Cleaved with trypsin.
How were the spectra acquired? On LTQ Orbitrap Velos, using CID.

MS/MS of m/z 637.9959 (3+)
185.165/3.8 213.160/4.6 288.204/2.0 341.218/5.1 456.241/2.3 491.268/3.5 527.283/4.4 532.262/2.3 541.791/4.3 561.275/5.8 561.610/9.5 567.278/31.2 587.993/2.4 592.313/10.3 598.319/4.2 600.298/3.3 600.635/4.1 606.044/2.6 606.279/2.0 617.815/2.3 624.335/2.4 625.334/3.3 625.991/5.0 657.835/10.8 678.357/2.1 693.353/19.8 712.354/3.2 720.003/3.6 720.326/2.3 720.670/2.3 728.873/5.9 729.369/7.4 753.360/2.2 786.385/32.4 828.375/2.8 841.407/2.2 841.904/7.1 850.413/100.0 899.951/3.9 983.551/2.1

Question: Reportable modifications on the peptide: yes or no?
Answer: Modifications to report: none.

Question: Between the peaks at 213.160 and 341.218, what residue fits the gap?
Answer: It works out to 128.058, which fits glutamine (Q) (residue mass 128.059).

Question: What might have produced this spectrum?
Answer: IVQDAAMTTFREGGLFR 99%

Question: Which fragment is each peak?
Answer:
185.165  a2
213.160  b2
341.218  b3
456.241  b4
491.268  y8++
527.283  b5
541.791  y9++
567.278  y15+++
592.313  y10++
598.319  b6
600.298  y16+++
600.635  y16+++ 13C
617.815  b11++
657.835  y11++
678.357  y6
693.353  y12++
728.873  y13++
729.369  y13++ 13C
786.385  y14++
841.407  y15-H2O++
841.904  y15-NH3++
850.413  y15++
899.951  y16++